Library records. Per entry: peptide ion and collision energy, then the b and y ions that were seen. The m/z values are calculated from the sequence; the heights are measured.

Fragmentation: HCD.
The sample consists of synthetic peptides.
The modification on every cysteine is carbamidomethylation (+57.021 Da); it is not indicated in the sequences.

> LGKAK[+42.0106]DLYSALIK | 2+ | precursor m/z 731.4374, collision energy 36
peak 147.113 I=100 y1
peak 260.197 I=76 y2
peak 370.245 I=63 b4
peak 1163.667 I=63 y10
peak 1089.594 I=62 b10
peak 922.524 I=59 y8
peak 1092.630 I=45 y9
peak 655.377 I=38 b6
peak 674.895 I=37 y12++
peak 531.350 I=36 y5
peak 646.385 I=33 y11++
peak 694.413 I=30 y6
peak 768.461 I=30 b7
peak 444.318 I=29 y4
peak 807.497 I=29 y7
peak 1202.678 I=29 b11
peak 540.350 I=28 b5
peak 373.281 I=27 y3
peak 299.208 I=23 b3
peak 931.525 I=21 b8
peak 1018.557 I=12 b9
peak 509.782 I=10 b9++
peak 545.301 I=10 b10++
peak 171.113 I=5 b2
peak 1348.783 I=4 y12
peak 384.734 I=3 b7++

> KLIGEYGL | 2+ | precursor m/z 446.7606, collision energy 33
peak 132.102 I=100 y1
peak 189.123 I=86 y2
peak 541.334 I=72 b5
peak 355.270 I=35 b3
peak 352.187 I=31 y3
peak 761.419 I=31 b7
peak 704.398 I=19 b6
peak 242.186 I=13 b2
peak 412.292 I=12 b4
peak 651.335 I=2 y6
peak 538.251 I=1 y5

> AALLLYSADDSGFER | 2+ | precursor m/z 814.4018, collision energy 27
peak 1146.470 I=100 y10
peak 983.406 I=71 y9
peak 256.166 I=52 b3
peak 369.250 I=50 b4
peak 1259.554 I=45 y11
peak 896.374 I=28 y8
peak 825.337 I=25 y7
peak 482.334 I=20 b5
peak 595.283 I=14 y5
peak 710.310 I=12 y6
peak 1372.638 I=9 y12
peak 645.397 I=8 b6
peak 175.119 I=3 y1
peak 508.251 I=3 y4
peak 732.429 I=3 b7
peak 143.081 I=2 b2
peak 304.162 I=2 y2
peak 573.739 I=2 y10++
peak 630.281 I=2 y11++
peak 686.823 I=2 y12++
peak 803.466 I=1 b8

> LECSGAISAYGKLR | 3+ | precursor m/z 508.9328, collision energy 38
peak 794.452 I=100 y7
peak 473.319 I=43 y4
peak 636.383 I=42 y5
peak 707.420 I=33 y6
peak 907.536 I=29 y8
peak 243.134 I=27 b2
peak 175.119 I=24 y1
peak 1035.595 I=19 y10
peak 397.730 I=15 y7++
peak 1122.627 I=12 y11
peak 318.695 I=11 y5++
peak 288.203 I=9 y2
peak 454.272 I=8 y8++
peak 978.573 I=8 y9
peak 416.298 I=6 y3
peak 354.214 I=5 y6++
peak 518.301 I=5 y10++
peak 561.817 I=5 y11++
peak 403.165 I=4 b3
peak 618.255 I=4 b6
peak 489.790 I=3 y9++
peak 641.832 I=3 y12++
peak 237.163 I=2 y4++
peak 547.218 I=1 b5

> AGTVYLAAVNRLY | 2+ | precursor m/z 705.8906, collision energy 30
peak 806.452 I=100 y7
peak 1082.599 I=71 y9
peak 919.536 I=61 y8
peak 735.415 I=55 y6
peak 664.378 I=26 y5
peak 230.114 I=24 b3
peak 565.309 I=22 y4
peak 329.182 I=13 b4
peak 492.245 I=8 b5
peak 451.266 I=5 y3
peak 605.329 I=5 b6
peak 1181.668 I=5 y10
peak 295.165 I=4 y2
peak 1116.616 I=4 b11
peak 182.081 I=3 y1
peak 676.366 I=3 b7
peak 558.812 I=2 b11++
peak 747.404 I=2 b8
peak 129.066 I=1 b2

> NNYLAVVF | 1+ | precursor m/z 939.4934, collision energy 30
peak 392.156 I=100 b3
peak 229.093 I=58 b2
peak 576.278 I=28 b5
peak 505.241 I=23 b4
peak 675.346 I=14 b6
peak 166.086 I=10 y1

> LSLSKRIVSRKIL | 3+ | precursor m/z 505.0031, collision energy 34
peak 700.459 I=100 y12++
peak 656.943 I=43 y11++
peak 600.401 I=35 y10++
peak 201.123 I=8 b2
peak 691.454 I=7 b12++
peak 556.885 I=4 y9++
peak 132.102 I=3 y1
peak 634.912 I=2 b11++
peak 399.763 I=1 b7++
peak 492.837 I=1 y8++
peak 616.414 I=1 y5
peak 715.482 I=1 y6
peak 798.520 I=1 b7
peak 828.567 I=1 y7

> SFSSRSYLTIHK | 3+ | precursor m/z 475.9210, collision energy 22
peak 596.328 I=100 y10++
peak 235.108 I=10 b2
peak 669.862 I=5 y11++
peak 498.303 I=4 y4
peak 552.812 I=4 y9++
peak 611.388 I=2 y5
peak 284.172 I=1 y2
peak 815.368 I=1 b7

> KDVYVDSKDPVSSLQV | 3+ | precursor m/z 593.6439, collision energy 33
peak 118.086 I=100 y1
peak 605.329 I=50 b5
peak 710.851 I=45 b13++
peak 246.145 I=44 y2
peak 343.198 I=44 b3
peak 574.285 I=43 b10++
peak 506.261 I=39 b4
peak 244.129 I=29 b2
peak 720.356 I=29 b6
peak 525.759 I=27 b9++
peak 623.819 I=24 b11++
peak 767.393 I=14 b14++
peak 1050.510 I=14 b9
peak 667.335 I=13 b12++
peak 807.388 I=11 b7
peak 831.423 I=7 b15++
peak 935.483 I=6 b8
peak 768.401 I=5 y14++
peak 359.229 I=2 y3
peak 530.288 I=1 y10++

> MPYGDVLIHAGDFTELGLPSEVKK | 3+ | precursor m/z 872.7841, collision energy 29
peak 687.404 I=100 y6
peak 857.509 I=71 y8
peak 1113.094 I=56 y21++
peak 864.452 I=49 y16++
peak 1194.626 I=48 y22++
peak 970.593 I=35 y9
peak 392.164 I=34 b3
peak 1243.152 I=32 y23++
peak 635.300 I=24 b12++
peak 1099.636 I=23 y10
peak 275.208 I=22 y2
peak 229.101 I=19 b2
peak 1519.800 I=19 y14
peak 1200.683 I=18 y11
peak 800.488 I=17 y7
peak 920.994 I=16 y17++
peak 549.276 I=15 b10++
peak 908.932 I=15 b17++
peak 977.536 I=15 y18++
peak 147.113 I=13 y1
peak 759.358 I=13 b14++
peak 760.404 I=13 y14++
peak 776.365 I=13 b7
peak 889.449 I=13 b8
peak 1027.070 I=13 y19++
peak 1590.837 I=13 y15
peak 513.758 I=12 b9++
peak 1084.583 I=12 y20++
peak 1347.752 I=12 y12
peak 374.276 I=11 y3
peak 1026.508 I=11 b9
peak 663.281 I=10 b6
peak 880.422 I=10 b16++
peak 708.834 I=9 b13++
peak 795.922 I=9 y15++
peak 564.212 I=8 b5
peak 1269.593 I=7 b12
peak 1727.896 I=7 y16
peak 674.380 I=6 y12++
peak 965.474 I=6 b18++
peak 1097.545 I=6 b10
peak 1154.566 I=6 b11

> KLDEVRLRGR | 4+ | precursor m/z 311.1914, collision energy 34
peak 371.888 I=100 y9+++
peak 295.851 I=68 y7+++
peak 252.837 I=64 y6+++
peak 500.786 I=40 y8++
peak 334.193 I=36 y8+++
peak 175.119 I=32 y1
peak 443.272 I=17 y7++
peak 232.140 I=15 y2
peak 251.166 I=13 y4++
peak 378.751 I=13 y6++
peak 371.216 I=4 b6++
peak 194.624 I=2 y3++
peak 293.166 I=2 b5++
peak 329.217 I=2 y5++
peak 357.213 I=2 b3
peak 219.814 I=1 y5+++

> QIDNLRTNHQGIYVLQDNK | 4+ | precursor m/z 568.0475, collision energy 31
peak 617.325 I=100 y5
peak 504.241 I=49 y4
peak 261.156 I=48 y2
peak 879.457 I=46 y7
peak 716.394 I=42 y6
peak 376.183 I=33 y3
peak 639.321 I=18 b11++
peak 1049.563 I=14 y9
peak 242.150 I=13 b2
peak 546.781 I=13 b9++
peak 695.863 I=13 b12++
peak 777.395 I=13 b13++
peak 147.113 I=11 y1
peak 309.166 I=10 y5++
peak 676.680 I=10 y17+++
peak 364.856 I=8 b9+++
peak 714.375 I=8 y18+++
peak 826.929 I=7 b14++
peak 357.177 I=6 b3
peak 440.232 I=5 y7++
peak 525.285 I=5 y9++
peak 471.220 I=4 b4
peak 955.496 I=4 b8
peak 992.541 I=4 y8
peak 657.844 I=2 y11++
peak 464.244 I=1 b12+++
peak 589.314 I=1 y10++
peak 638.338 I=1 y16+++